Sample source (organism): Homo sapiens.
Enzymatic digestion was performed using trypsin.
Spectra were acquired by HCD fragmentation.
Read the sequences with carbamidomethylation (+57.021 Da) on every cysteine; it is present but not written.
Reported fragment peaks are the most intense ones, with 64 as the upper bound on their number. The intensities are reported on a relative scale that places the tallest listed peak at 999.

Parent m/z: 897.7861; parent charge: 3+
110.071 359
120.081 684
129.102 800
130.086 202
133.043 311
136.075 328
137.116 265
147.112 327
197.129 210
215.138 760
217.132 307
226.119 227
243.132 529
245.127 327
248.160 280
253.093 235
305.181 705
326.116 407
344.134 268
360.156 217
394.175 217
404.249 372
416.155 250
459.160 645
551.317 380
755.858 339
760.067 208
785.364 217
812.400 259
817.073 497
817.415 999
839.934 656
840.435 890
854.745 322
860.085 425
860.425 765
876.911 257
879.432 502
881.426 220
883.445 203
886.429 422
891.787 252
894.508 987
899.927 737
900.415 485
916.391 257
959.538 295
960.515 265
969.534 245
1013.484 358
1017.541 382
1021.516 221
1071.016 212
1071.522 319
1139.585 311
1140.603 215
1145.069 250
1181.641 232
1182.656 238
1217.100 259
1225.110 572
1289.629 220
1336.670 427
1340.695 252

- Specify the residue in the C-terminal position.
  K, that is, lysine.

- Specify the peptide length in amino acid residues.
  The peptide has 24 residues.

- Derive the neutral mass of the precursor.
  2690.336 Da, which is the difference m/z − 1.00728 multiplied by 3.

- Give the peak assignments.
  y1+ +K	147.112
y2+ +T	248.160
y3+ +G	305.181
y4+ +V	404.249
y5+ +F	551.317
y8+ +PFV	894.508
y11+ +GMV	1181.641
y15++	839.934
y17++ +KL	960.515
y18++ +N	1017.541
y22++	1225.110
y22+++	817.073
y23++ +E	1289.629
y23+++	860.085
b2+ +IE	243.132
b9+	1013.484
b13++	755.858
b19++	1071.016
y1-H2O+	129.102
y1-NH3+	130.086
a2+	215.138
parent-H2O+++	891.787
Imm-F	120.081
y22+++ isotope	817.415
y15++ isotope	840.435
y23+++ isotope	860.425
b19++ isotope	1071.522

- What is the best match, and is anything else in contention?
  IEGDNENKLPREDGMVPFVFVGTK, probability 99%